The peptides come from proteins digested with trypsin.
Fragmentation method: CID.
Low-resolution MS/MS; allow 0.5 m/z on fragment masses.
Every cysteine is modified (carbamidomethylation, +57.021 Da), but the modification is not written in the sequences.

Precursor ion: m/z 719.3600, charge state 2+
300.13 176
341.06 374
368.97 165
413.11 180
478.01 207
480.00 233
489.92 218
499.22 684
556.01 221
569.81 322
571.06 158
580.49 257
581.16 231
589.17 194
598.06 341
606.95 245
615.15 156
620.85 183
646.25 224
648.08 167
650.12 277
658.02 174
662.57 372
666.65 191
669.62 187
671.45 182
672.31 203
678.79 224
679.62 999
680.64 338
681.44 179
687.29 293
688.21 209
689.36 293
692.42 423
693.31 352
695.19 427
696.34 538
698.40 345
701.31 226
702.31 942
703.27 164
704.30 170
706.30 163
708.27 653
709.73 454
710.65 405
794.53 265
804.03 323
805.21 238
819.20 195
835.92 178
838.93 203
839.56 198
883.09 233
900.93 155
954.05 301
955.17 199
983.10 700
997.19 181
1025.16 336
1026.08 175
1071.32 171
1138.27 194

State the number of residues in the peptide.
12 residues long.

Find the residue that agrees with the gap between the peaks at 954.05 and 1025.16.
That is a gap of 71.11, so it matches alanine (A) (residue mass 71.04).

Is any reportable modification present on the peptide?
Yes, record oxidation on M6 and oxidation on M10.

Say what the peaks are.
y4	478.01
y5	606.95
y7	883.09
y8	954.05
y9	1025.16
y10	1138.27
y10^2	569.81
y11^2	662.57
b2	300.13
b3	413.11
b6	702.31
y5-18	589.17
b6 iso1	703.27
y8 iso1	955.17
y9 iso1	1026.08

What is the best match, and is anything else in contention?
IWLAAM(+15.99)EELM(+15.99)AK
Match probability: 99%
Runners-up: none

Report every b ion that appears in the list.
b2, b3 and b6.

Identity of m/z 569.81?
m/z: 569.81 | Ion: y10^2 | Description: the last 10 residues (LAAMEELMAK), charge 2+

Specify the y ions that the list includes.
y4, y5, y7, y8, y9, y10 and y11.

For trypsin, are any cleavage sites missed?
No, none.